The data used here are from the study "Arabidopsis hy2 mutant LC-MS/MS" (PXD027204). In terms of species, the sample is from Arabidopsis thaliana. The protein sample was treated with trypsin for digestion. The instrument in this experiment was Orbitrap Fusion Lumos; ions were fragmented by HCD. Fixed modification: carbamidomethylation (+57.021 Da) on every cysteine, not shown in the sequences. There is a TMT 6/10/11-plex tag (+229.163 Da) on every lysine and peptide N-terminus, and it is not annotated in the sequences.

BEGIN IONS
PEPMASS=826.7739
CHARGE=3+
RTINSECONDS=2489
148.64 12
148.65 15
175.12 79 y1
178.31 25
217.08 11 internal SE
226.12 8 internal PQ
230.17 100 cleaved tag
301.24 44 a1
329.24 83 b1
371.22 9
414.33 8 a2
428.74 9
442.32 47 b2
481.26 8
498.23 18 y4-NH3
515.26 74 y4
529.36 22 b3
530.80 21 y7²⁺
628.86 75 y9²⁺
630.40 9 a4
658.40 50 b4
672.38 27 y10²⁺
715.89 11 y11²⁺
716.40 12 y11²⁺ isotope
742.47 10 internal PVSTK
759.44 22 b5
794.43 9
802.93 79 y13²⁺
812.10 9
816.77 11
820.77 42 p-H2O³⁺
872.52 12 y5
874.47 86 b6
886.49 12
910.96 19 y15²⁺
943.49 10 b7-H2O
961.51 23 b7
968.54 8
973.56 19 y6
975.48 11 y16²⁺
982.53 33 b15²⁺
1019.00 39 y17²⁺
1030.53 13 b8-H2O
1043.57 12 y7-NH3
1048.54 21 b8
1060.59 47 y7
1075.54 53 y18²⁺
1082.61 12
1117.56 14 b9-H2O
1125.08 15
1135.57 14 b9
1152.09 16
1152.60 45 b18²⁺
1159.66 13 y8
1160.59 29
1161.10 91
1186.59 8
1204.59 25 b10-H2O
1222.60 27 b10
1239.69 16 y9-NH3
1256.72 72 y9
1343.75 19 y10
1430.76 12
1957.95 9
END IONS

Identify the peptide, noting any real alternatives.
VISETDSSSSPVSTKPQDR
Confidence in the match: 0.99

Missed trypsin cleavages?
None were missed.

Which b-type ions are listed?
b1, b2, b3, b4, b5, b6, b7, b8, b9, b10, b15 and b18.

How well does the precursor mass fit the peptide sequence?
Error -0.7 ppm vs. calculated m/z 826.7744.

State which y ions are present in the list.
y1, y4, y5, y6, y7, y8, y9, y10, y11, y13, y15, y16, y17 and y18.